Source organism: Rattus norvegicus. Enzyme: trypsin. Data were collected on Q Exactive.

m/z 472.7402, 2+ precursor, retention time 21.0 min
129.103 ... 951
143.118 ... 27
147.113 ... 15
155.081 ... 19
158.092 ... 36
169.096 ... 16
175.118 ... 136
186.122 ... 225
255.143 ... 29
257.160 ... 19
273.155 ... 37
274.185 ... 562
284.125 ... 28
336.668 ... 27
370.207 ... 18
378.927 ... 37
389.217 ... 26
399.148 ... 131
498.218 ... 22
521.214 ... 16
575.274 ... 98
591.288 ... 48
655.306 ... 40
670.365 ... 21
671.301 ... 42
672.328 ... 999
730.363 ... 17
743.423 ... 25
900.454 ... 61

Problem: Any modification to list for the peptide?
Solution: The answer is no.

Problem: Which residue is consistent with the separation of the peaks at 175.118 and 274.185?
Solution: gap=99.067; residue=valine (V); residue mass=99.068

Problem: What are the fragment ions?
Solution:
y1 +R 175.118
y2 +V 274.185
y3 +D 389.217
y5 +GE 575.274
y6 +P 672.328
y6 2+ 336.668
b3 +SGK 273.155
b4 +P 370.207
b7 +GED 671.301
y1-NH3 158.092
y2-NH3 257.160
y6-NH3 655.306
b3-H2O 255.143
PG internal 155.081
GK internal 186.122
PGE internal 284.125
PGED internal 399.148
PGEDV internal 498.218

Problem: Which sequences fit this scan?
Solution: SGKPGEDVR
ID confidence: fairly high

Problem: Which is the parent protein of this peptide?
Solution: Succinyl-CoA:3-ketoacid coenzyme A transferase 1, mitochondrial (Oxct1, B2GV06), residues 294 to 302.

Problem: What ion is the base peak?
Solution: m/z: 672.328 | Ion: y6 | Description: the last 6 residues (PGEDVR), charge 1+